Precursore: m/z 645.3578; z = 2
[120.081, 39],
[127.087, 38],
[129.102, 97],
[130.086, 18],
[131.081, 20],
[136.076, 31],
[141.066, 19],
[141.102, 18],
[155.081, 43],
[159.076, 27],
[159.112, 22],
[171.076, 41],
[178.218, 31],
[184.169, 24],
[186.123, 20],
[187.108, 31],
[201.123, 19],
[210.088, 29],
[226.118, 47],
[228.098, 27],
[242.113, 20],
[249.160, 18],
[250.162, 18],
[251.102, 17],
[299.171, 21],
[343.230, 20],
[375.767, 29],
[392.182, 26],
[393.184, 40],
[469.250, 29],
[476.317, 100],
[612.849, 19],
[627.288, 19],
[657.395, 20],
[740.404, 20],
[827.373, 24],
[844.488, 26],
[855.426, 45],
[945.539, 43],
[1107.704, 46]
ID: GTSVTSAKVAVNGV, 60%
Ions assigned: y9 = 844.488 | y10 = 945.539 | b2 = 159.076 | b2-H2O = 141.066 | b3-H2O = 228.098 | a2 = 131.081

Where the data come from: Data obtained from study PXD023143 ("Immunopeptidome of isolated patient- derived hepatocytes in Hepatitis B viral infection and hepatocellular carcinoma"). The sample was obtained from Homo sapiens. There was no protease digestion in this experiment. Precursors were fragmented using HCD; instrument: Orbitrap Fusion Lumos.